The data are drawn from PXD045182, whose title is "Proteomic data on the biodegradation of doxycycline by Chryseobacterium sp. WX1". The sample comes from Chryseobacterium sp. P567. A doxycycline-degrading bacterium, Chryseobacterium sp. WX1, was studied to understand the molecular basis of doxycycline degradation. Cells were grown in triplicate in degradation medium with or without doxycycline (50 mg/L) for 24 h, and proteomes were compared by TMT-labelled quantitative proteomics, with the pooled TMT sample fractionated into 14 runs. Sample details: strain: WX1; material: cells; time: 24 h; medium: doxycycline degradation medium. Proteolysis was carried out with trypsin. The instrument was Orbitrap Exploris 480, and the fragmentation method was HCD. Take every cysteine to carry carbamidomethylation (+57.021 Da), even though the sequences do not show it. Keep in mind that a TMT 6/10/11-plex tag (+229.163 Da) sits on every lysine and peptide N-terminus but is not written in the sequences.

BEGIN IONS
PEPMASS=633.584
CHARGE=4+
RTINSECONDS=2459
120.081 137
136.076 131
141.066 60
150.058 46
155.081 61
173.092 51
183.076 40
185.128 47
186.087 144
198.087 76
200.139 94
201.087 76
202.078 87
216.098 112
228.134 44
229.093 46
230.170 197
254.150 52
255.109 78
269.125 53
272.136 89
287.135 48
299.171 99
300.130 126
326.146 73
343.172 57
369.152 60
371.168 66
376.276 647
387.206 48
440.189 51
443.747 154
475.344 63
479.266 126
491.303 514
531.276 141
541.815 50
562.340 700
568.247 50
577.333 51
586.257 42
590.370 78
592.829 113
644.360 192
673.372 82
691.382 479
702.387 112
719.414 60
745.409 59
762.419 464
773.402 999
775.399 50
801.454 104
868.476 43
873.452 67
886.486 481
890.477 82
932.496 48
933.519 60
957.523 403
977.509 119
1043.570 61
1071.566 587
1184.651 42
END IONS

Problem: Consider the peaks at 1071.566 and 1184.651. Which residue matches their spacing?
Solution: Taking the difference yields 113.085, in agreement with leucine or isoleucine (L/I), residue mass 113.084.

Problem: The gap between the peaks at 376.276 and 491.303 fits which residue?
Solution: The observed gap, 115.027, agrees with the residue mass of aspartate (D), 115.027.

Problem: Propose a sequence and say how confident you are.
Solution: WDLELANIAGGGGASQAEADK
How sure: near certain

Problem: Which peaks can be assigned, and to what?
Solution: 173.092 -> int(AE-28); 183.076 -> int(AE-18); 185.128 -> int(LA); 186.087 -> int(AN); 198.087 -> int(SQ-18); 200.139 -> int(NI-28); 201.087 -> int(AE); 216.098 -> int(SQ); 228.134 -> int(NI); 229.093 -> int(GGGG); 230.170 -> whole tag; 269.125 -> int(ASQ-18); 287.135 -> int(ASQ); 299.171 -> int(LAN); 376.276 -> y1; 491.303 -> y2; 531.276 -> b2; 562.340 -> y3; 644.360 -> b3; 673.372 -> y4-18; 691.382 -> y4; 745.409 -> a4; 762.419 -> y5; 773.402 -> b4; 868.476 -> b5-18; 873.452 -> y6-17; 886.486 -> b5; 890.477 -> y6; 957.523 -> b6; 977.509 -> y7; 1043.570 -> a7; 1071.566 -> b7; 1184.651 -> b8

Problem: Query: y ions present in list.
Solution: y1, y2, y3, y4, y5, y6 and y7.